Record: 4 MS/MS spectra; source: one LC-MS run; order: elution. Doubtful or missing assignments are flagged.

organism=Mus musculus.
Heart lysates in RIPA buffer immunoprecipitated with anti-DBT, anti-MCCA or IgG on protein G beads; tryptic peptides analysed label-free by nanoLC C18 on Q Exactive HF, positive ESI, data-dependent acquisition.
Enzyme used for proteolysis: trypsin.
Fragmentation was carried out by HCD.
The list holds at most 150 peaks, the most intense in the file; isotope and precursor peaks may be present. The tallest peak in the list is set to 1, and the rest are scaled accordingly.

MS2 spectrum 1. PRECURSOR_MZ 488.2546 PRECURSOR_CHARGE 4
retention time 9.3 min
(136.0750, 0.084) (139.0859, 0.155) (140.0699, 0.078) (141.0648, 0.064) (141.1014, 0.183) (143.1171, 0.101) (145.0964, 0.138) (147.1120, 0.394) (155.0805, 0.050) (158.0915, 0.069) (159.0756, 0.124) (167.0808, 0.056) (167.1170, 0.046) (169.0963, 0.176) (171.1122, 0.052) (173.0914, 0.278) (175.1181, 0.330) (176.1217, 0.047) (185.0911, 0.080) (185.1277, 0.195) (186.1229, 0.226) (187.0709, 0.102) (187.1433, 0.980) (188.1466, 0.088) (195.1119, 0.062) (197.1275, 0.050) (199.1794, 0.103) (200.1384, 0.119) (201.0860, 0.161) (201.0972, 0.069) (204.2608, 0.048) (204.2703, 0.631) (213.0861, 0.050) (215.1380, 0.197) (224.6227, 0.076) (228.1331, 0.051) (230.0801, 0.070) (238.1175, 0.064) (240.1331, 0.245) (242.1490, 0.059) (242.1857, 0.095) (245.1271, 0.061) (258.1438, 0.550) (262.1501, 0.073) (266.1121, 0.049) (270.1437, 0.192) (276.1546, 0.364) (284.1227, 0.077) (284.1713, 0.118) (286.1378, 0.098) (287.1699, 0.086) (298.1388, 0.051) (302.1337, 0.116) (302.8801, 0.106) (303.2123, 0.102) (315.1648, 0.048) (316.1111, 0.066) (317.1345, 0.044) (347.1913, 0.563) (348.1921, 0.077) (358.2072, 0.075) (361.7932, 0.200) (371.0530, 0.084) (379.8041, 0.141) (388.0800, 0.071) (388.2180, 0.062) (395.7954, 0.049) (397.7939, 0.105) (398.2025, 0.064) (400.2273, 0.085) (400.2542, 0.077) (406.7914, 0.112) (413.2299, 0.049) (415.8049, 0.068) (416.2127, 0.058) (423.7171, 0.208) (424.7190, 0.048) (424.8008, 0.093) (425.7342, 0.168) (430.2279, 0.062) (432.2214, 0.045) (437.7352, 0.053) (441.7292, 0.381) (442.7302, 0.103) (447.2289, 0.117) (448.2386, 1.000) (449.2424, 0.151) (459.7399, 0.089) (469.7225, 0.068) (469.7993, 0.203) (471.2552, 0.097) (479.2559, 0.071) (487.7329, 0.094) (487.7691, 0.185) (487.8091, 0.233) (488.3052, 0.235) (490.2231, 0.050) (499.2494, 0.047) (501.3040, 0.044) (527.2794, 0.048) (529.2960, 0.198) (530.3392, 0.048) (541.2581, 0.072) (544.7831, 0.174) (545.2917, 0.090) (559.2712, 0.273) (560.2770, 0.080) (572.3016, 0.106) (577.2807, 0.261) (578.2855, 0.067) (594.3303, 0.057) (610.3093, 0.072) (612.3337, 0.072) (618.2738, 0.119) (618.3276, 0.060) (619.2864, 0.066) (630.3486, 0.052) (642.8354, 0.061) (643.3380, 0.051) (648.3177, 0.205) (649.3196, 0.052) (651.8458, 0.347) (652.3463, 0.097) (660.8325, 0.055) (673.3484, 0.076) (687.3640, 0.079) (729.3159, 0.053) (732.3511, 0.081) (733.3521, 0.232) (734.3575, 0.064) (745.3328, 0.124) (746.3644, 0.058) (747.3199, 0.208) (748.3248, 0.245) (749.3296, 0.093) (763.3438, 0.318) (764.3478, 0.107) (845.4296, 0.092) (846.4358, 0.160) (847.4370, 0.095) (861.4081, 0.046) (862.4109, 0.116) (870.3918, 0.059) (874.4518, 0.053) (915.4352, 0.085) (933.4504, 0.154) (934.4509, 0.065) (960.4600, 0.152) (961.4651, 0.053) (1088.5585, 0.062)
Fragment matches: internal-AV-28 at 143.1171 | internal-TA-28 at 145.0964 | y1 at 147.1120 | internal-TA-18 at 155.0805 | internal-GE-28 at 159.0756 | internal-AV at 171.1122 | internal-TA at 173.0914 | internal-KG at 186.1229 | internal-GE at 187.0709 | a2 at 187.1433 | a2 isotope at 188.1466 | b2-18 at 197.1275 | internal-AE at 201.0860 | b2 at 215.1380 | y4^2+ at 224.6227 | internal-LK at 242.1857 | y2-18 at 258.1438 | y2 at 276.1546 | internal-AET-18 at 284.1227 | internal-AVD at 286.1378 | internal-TK(+57.02) at 287.1699 | internal-AET at 302.1337 | internal-KGE at 315.1648 | internal-DAE at 316.1111 | y3 at 347.1913 | y3 isotope at 348.1921 | internal-TK(+57.02)A at 358.2072 | internal-TTK(+57.02) at 388.2180 | b4 at 400.2542 | internal-KGET at 416.2127 | y4-18 at 430.2279 | y4 at 448.2386 | y4 isotope at 449.2424 | internal-K(+57.02)AVD at 471.2552 | a5 at 501.3040 | b5 at 529.2960 | y5-18 at 559.2712 | y5-18 isotope at 560.2770 | y5 at 577.2807 | y5 isotope at 578.2855 | b11^2+ at 594.3303 | y11^2+ at 610.3093 | b6-18 at 612.3337 | b6 at 630.3486 | b12-18^2+ at 642.8354 | b12-18^2+ isotope at 643.3380 | y6 at 648.3177 | y6 isotope at 649.3196 | b12^2+ at 651.8458 | b12^2+ isotope at 652.3463 | y12^2+ at 660.8325 | b13^2+ at 687.3640 | y7-18 at 745.3328 | y7 at 763.3438 | y7 isotope at 764.3478 | y8 at 862.4109 | y9-18 at 915.4352 | y9 at 933.4504 | y9 isotope at 934.4509
Likeliest peptide: TLKGETTTK(+57.02)AVDAETAEK
Conf.: more likely than not, 75%
Measured neutral mass: 1948.989 Da

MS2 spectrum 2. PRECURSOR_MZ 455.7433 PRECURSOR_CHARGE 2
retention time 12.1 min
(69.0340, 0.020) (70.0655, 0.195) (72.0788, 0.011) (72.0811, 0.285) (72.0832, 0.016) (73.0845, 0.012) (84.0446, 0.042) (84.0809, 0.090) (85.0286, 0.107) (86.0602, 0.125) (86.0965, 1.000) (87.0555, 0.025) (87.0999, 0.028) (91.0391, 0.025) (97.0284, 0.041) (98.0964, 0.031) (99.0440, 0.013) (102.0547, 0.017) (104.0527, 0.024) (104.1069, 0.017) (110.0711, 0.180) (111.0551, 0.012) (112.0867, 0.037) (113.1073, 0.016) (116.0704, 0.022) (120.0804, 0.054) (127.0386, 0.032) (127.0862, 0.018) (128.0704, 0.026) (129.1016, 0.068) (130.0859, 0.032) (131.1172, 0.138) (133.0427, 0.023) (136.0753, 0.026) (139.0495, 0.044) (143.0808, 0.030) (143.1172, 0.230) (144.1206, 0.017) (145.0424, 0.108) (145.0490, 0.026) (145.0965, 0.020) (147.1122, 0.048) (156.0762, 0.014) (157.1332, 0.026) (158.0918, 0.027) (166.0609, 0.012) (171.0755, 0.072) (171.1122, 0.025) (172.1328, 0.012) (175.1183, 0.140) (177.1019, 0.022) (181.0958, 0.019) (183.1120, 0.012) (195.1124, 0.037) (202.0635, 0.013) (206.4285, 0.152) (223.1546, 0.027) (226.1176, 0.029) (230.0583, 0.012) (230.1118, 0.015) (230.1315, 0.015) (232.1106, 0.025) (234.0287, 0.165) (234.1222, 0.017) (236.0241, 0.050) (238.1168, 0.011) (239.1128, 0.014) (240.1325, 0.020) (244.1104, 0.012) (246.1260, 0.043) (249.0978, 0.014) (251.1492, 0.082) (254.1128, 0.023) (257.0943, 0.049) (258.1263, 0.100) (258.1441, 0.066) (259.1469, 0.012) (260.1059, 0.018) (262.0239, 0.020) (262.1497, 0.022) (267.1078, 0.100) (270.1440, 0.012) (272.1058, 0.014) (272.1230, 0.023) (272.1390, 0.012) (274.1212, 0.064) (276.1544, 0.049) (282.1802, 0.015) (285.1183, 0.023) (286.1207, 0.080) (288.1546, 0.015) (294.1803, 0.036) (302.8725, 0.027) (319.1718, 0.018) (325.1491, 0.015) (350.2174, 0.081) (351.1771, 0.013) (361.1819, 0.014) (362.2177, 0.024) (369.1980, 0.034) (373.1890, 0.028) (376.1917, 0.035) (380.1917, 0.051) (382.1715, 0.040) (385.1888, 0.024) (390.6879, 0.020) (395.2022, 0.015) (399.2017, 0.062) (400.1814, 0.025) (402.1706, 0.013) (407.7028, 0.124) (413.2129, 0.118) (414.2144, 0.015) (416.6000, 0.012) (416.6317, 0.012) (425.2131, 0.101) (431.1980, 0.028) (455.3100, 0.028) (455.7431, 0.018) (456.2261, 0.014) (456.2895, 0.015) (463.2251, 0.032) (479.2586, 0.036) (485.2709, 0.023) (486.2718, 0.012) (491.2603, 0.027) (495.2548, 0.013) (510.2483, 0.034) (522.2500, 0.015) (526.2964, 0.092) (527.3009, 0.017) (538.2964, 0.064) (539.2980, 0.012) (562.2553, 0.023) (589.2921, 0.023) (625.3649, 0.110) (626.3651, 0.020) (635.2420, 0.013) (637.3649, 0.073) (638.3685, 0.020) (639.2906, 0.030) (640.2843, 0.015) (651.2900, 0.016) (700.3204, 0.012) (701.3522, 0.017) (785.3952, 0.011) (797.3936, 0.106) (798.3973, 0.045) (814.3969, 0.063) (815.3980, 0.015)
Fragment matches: none
Likeliest peptide: unidentified
Measured neutral mass: 909.472 Da

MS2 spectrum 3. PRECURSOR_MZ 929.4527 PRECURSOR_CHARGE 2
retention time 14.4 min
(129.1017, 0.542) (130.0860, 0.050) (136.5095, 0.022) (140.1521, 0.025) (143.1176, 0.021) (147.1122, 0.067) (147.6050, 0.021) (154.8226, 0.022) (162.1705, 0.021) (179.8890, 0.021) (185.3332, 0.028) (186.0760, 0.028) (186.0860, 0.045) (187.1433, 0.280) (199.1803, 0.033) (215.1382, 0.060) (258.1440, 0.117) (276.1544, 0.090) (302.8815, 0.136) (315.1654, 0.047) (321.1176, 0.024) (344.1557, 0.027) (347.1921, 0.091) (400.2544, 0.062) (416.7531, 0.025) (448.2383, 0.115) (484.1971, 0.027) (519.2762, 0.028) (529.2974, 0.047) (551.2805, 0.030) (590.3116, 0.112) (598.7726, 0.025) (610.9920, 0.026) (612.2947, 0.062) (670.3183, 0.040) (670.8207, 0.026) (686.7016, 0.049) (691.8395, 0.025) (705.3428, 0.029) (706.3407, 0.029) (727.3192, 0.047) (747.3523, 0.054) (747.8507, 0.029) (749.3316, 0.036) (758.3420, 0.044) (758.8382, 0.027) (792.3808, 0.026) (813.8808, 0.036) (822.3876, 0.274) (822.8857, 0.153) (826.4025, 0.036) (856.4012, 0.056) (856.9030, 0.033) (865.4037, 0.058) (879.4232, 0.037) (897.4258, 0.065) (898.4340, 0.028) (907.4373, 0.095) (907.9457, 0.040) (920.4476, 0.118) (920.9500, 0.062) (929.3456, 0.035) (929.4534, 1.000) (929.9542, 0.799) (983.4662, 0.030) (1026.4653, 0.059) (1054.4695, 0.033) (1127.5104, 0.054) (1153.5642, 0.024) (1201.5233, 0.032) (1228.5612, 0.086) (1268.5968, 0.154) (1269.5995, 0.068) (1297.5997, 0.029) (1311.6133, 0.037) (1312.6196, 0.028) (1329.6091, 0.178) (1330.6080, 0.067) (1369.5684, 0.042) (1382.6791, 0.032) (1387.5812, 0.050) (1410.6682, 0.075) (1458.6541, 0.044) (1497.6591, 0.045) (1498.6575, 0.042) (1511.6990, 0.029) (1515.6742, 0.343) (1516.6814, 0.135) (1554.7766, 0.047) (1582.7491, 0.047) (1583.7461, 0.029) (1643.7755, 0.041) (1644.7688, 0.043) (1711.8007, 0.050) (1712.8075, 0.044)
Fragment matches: y1-18 at 129.1017 | y1-17 at 130.0860 | y1 at 147.1122 | a2 at 187.1433 | b2 at 215.1382 | y2-18 at 258.1440 | y2 at 276.1544 | internal-KGE at 315.1654 | y3 at 347.1921 | b4 at 400.2544 | y4 at 448.2383 | y5 at 519.2762 | b5 at 529.2974 | y6 at 590.3116 | b13^2+ at 670.3183 | b13^2+ isotope at 670.8207 | y7 at 727.3192 | b15-18^2+ at 747.3523 | b15-18^2+ isotope at 747.8507 | y15-18^2+ at 749.3316 | y15^2+ at 758.3420 | y15^2+ isotope at 758.8382 | y16-17^2+ at 813.8808 | y16^2+ at 822.3876 | y16^2+ isotope at 822.8857 | b17^2+ at 856.4012 | b17^2+ isotope at 856.9030 | y9-18 at 879.4232 | y9 at 897.4258 | y9 isotope at 898.4340 | p-18^2+ at 920.4476 | p-18^2+ isotope at 920.9500 | p^2+ at 929.4534 | p^2+ isotope at 929.9542 | y10 at 1026.4653 | y11 at 1127.5104 | y12 at 1228.5612 | b12 at 1268.5968 | b12 isotope at 1269.5995 | y13 at 1329.6091 | y13 isotope at 1330.6080 | a14 at 1382.6791 | b14 at 1410.6682 | y14 at 1458.6541 | y15-18 at 1497.6591 | y15-18 isotope at 1498.6575 | y15 at 1515.6742 | y15 isotope at 1516.6814 | b16 at 1582.7491 | b16 isotope at 1583.7461 | y16 at 1643.7755 | y16 isotope at 1644.7688 | b17 at 1711.8007 | b17 isotope at 1712.8075
Likeliest peptide: TLKGETTTEAVDAATAEK and a sodium ion in place of a proton (+21.982 Da), position not fixed by the fragments
Conf.: highly likely, 90%
Source protein: Immunoglobulin G-binding protein G (spg, P06654); Location: 237-254; Measured neutral mass: 1856.891 Da

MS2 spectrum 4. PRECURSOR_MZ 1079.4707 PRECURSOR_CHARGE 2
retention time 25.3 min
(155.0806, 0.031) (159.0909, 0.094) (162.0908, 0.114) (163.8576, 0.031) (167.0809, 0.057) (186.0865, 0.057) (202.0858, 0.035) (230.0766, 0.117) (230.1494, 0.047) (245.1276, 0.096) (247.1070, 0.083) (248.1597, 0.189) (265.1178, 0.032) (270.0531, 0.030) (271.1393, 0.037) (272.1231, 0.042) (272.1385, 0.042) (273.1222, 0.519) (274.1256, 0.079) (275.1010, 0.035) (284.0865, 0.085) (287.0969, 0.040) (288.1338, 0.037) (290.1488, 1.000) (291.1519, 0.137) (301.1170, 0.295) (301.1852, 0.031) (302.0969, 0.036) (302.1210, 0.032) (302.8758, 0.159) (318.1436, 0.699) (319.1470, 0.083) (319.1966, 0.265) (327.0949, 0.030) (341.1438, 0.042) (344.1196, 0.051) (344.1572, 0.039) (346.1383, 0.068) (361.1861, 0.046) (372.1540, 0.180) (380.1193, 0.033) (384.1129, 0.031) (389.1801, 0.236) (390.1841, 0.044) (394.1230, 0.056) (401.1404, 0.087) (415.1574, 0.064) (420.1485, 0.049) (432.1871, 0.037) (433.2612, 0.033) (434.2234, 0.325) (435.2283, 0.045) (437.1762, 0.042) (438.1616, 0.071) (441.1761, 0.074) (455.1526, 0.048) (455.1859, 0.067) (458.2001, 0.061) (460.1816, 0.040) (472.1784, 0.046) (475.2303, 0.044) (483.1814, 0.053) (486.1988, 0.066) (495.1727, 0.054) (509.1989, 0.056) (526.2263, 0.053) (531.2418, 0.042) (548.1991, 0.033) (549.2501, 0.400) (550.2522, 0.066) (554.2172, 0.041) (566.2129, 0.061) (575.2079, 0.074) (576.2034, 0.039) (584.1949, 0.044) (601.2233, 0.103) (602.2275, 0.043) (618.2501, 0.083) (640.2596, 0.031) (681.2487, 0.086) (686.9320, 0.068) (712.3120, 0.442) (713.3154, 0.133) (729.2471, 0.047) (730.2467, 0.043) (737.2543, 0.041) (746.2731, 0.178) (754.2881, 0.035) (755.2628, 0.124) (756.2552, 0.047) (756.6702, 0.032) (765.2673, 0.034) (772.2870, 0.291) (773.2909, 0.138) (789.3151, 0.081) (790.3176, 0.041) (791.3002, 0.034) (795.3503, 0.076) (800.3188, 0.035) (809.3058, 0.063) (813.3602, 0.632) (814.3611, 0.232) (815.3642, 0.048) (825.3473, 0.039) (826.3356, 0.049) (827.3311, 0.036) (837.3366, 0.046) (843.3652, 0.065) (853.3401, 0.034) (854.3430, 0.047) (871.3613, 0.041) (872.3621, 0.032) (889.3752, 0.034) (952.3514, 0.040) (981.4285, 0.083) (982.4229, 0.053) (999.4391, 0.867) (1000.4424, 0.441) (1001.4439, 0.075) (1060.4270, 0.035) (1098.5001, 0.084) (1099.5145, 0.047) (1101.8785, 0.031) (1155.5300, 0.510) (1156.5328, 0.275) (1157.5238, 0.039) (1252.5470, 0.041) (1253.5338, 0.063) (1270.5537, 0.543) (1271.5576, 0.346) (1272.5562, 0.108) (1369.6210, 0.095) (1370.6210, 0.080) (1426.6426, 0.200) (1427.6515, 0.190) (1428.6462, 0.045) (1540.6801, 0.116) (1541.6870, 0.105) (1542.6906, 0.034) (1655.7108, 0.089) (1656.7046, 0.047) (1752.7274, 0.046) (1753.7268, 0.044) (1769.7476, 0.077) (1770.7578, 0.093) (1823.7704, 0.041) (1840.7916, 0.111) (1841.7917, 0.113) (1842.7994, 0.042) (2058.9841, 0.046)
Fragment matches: b1 at 155.0806 | imm. W at 159.0909 | internal-AN at 186.0865 | internal-ND at 230.0766 | y2-18 at 230.1494 | internal-TY-18 at 247.1070 | y2 at 248.1597 | internal-TY at 265.1178 | internal-NGV at 271.1393 | internal-GVD at 272.1231 | internal-DNG at 287.0969 | internal-WT at 288.1338 | a2 at 290.1488 | a2 isotope at 291.1519 | b2-17 at 301.1170 | y3-18 at 301.1852 | internal-DDA at 302.0969 | b2-17 isotope at 302.1210 | b2 at 318.1436 | b2 isotope at 319.1470 | y3 at 319.1966 | internal-NDN at 344.1196 | a3 at 361.1861 | b3-17 at 372.1540 | b3 at 389.1801 | b3 isotope at 390.1841 | internal-YDD at 394.1230 | internal-NDNG at 401.1404 | internal-ANDN at 415.1574 | y4 at 434.2234 | y4 isotope at 435.2283 | internal-DGVW at 458.2001 | b4-17 at 486.1988 | internal-TYDD at 495.1727 | y5-18 at 531.2418 | y5 at 549.2501 | y5 isotope at 550.2522 | b5-17 at 601.2233 | b5-17 isotope at 602.2275 | b5 at 618.2501 | y6 at 712.3120 | y6 isotope at 713.3154 | b7-17 at 772.2870 | b7-17 isotope at 773.2909 | b7 at 789.3151 | b7 isotope at 790.3176 | y7-18 at 795.3503 | y7 at 813.3602 | y7 isotope at 814.3611 | y7 2nd isotope at 815.3642 | b8-17 at 871.3613 | b8-17 isotope at 872.3621 | y8-18 at 981.4285 | y8 at 999.4391 | y8 isotope at 1000.4424 | y8 2nd isotope at 1001.4439 | b10 at 1060.4270 | y9 at 1098.5001 | y10 at 1155.5300 | y10 isotope at 1156.5328 | y11-18 at 1252.5470 | y11-17 at 1253.5338 | y11 at 1270.5537 | y11 isotope at 1271.5576 | y11 2nd isotope at 1272.5562 | y12 at 1369.6210 | y12 isotope at 1370.6210 | y13 at 1426.6426 | y13 isotope at 1427.6515 | y13 2nd isotope at 1428.6462 | y14 at 1540.6801 | y14 isotope at 1541.6870 | y14 2nd isotope at 1542.6906 | y15 at 1655.7108 | y15 isotope at 1656.7046 | y16-17 at 1752.7274 | y16-17 isotope at 1753.7268 | y16 at 1769.7476 | y16 isotope at 1770.7578 | y17-17 at 1823.7704 | y17 at 1840.7916 | y17 isotope at 1841.7917 | y17 2nd isotope at 1842.7994
Likeliest peptide: (+26.02)-QYANDNGVDGVWTYDDATK
Conf.: more likely than not, 80%
Measured neutral mass: 2156.927 Da